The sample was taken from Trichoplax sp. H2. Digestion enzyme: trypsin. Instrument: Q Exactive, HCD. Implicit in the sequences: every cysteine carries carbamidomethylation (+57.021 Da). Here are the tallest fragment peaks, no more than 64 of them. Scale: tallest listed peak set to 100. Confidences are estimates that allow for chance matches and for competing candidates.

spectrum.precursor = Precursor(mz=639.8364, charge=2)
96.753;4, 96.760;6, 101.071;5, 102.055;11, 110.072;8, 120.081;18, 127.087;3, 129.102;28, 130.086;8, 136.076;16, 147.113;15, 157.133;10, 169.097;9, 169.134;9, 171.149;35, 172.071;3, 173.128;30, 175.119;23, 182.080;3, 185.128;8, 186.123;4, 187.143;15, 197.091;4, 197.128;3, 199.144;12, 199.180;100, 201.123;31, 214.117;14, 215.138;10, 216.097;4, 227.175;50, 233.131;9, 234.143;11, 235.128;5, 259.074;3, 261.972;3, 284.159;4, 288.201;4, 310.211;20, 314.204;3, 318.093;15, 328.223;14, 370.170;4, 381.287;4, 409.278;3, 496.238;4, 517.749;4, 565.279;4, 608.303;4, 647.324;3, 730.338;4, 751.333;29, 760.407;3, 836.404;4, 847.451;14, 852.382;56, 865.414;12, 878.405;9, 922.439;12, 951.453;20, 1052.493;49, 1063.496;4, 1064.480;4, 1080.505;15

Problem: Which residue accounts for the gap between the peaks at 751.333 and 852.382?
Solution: The residue matching the gap of 101.049 is threonine (T), residue mass 101.048.

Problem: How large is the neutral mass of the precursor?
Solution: 1277.658 Da [(m/z − 1.00728) × 2].

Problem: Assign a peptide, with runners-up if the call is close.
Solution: ILTVTGEFNER
Certainty: confident, 99%

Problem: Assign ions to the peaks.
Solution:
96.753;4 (none), 96.760;6 (none), 101.071;5 (none), 102.055;11 (E immonium), 110.072;8 (none), 120.081;18 (F immonium), 127.087;3 (none), 129.102;28 (none), 130.086;8 (none), 136.076;16 (none), 147.113;15 (none), 157.133;10 (none), 169.097;9 (none), 169.134;9 (none), 171.149;35 (none), 172.071;3 (none), 173.128;30 (int. TV-CO), 175.119;23 (y1), 182.080;3 (none), 185.128;8 (none), 186.123;4 (none), 187.143;15 (int. LT-CO), 197.091;4 (none), 197.128;3 (int. LT-H2O), 199.144;12 (none), 199.180;100 (a2), 201.123;31 (int. TV), 214.117;14 (none), 215.138;10 (int. LT), 216.097;4 (none), 227.175;50 (b2), 233.131;9 (none), 234.143;11 (none), 235.128;5 (none), 259.074;3 (none), 261.972;3 (none), 284.159;4 (none), 288.201;4 (none), 310.211;20 (b3-H2O), 314.204;3 (none), 318.093;15 (none), 328.223;14 (b3), 370.170;4 (none), 381.287;4 (none), 409.278;3 (b4-H2O), 496.238;4 (none), 517.749;4 (y9-H2O++), 565.279;4 (y4), 608.303;4 (none), 647.324;3 (none), 730.338;4 (none), 751.333;29 (y6), 760.407;3 (none), 836.404;4 (none), 847.451;14 (none), 852.382;56 (y7), 865.414;12 (none), 878.405;9 (none), 922.439;12 (none), 951.453;20 (y8), 1052.493;49 (y9), 1063.496;4 (none), 1064.480;4 (none), 1080.505;15 (none)

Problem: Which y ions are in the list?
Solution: y1, y4, y6, y7, y8 and y9.

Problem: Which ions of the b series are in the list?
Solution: b2 and b3.

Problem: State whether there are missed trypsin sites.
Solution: There are none.

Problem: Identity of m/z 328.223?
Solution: m/z 328.223 is due to b3, that is, the first 3 residues (ILT), charge 1+.